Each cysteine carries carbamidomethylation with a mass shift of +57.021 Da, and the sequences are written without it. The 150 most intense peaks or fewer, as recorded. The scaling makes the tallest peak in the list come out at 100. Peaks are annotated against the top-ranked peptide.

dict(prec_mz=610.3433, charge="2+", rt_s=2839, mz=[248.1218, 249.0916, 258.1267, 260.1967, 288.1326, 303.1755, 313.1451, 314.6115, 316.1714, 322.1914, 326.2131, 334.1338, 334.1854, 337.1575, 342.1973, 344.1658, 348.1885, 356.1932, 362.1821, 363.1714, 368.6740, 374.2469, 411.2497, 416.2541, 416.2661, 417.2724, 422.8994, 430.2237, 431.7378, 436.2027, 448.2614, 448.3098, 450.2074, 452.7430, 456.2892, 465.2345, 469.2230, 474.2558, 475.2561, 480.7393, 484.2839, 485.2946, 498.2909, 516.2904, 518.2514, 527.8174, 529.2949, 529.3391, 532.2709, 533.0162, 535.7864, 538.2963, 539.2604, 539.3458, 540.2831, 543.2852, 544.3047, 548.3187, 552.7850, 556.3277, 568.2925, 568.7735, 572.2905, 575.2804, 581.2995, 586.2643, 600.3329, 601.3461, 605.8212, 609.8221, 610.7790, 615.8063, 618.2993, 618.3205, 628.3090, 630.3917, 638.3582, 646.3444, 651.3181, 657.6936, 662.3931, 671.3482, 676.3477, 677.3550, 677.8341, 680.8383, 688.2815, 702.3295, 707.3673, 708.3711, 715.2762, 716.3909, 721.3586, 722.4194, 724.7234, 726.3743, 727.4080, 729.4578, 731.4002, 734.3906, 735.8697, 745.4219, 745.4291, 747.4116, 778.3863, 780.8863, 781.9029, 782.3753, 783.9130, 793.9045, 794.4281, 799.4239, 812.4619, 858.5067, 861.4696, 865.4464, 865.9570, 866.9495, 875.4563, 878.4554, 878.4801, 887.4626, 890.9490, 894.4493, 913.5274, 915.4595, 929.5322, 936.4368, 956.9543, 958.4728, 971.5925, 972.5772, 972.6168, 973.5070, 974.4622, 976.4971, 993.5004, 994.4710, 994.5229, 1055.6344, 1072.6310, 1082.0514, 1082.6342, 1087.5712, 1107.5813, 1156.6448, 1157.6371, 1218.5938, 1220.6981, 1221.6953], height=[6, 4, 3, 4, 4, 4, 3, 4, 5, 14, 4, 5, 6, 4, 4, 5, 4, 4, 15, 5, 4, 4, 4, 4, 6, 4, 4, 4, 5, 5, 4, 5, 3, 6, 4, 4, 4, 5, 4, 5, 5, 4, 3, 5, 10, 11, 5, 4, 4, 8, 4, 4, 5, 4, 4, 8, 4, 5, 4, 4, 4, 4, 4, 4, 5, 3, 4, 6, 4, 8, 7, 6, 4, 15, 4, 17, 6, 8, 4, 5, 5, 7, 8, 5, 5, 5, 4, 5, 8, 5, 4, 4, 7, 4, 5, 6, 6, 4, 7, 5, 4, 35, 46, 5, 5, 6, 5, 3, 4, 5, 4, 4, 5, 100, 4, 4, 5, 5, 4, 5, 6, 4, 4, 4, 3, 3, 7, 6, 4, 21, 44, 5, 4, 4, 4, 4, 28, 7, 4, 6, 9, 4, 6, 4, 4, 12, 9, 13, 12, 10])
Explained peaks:
249.09 b_2
303.18 y_2
334.19 a_3
344.17 b_3-H2O
416.27 y_3
527.82 y_9-H2O²⁺
529.34 y_4
601.35 precursor-H2O²⁺
630.39 y_5
727.41 y_6-H2O
745.42 y_6
858.51 y_7
971.59 y_8
1072.63 y_9
Likeliest peptide: M[+15.9949]TILDTIIQR (very strong)
PTMs: oxidation on M1
Formula: C52H94N14O17S
Precursor error: +6.4 ppm
Intensity explained: 25%
Bond coverage: 8 of 9
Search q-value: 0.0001
Protein match: Indole-3-glycerol phosphate synthase (trpC, A0A3M7TLC3)
Species: Chryseobacterium nematophagum
Residues the ladder does not order: Q9-R10

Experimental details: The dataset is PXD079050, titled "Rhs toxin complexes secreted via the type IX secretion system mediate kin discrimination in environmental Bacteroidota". The biological source of the sample is Chryseobacterium nematophagum. The protease here was trypsin. Tandem mass spectra were obtained on timsTOF HT.